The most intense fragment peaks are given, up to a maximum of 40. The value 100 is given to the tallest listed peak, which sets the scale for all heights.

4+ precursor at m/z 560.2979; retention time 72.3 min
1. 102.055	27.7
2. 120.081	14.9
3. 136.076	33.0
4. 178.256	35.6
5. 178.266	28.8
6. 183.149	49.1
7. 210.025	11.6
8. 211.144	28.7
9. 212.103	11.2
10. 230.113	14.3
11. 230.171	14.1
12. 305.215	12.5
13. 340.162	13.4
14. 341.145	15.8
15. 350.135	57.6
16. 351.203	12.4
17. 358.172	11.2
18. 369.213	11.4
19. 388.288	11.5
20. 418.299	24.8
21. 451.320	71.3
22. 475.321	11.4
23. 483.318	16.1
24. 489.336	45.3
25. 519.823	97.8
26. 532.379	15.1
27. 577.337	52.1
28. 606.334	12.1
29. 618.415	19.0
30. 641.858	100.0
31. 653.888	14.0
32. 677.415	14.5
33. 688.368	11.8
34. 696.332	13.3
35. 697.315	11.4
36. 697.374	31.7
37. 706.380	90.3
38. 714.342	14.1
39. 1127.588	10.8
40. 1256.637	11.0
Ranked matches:
#1 AGTQIENIEEDFRNGLK[TMTpro] (very high, 99%)
Chemical formula: C90[13C]7H157N25[15N]2O33 | Precursor error: +0.5 ppm | Share of listed intensity explained: 55% | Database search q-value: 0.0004 | Measured neutral mass: 2237.162 Da
Assignments: [(102.06, "immonium E"), (120.08, "immonium F"), (212.10, "b3-H2O+"), (230.11, "b3+"), (305.22, "tag ion"), (340.16, "b4-H2O+"), (341.15, "b4-NH3+"), (358.17, "b4+"), (451.32, "y1+"), (519.82, "y6++"), (577.34, "y7++"), (641.86, "y8++"), (696.33, "b7-H2O+"), (697.32, "b7-NH3+"), (697.37, "y9-H2O++"), (706.38, "y9++"), (714.34, "b7+")]

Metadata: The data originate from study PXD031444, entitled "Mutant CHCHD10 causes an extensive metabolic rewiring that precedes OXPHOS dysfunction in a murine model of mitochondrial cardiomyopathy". Species: Mus musculus. Sample details: material: heart. The protein sample was treated with trypsin for digestion. The instrument in this experiment was Orbitrap Fusion Lumos; ions were fragmented by HCD.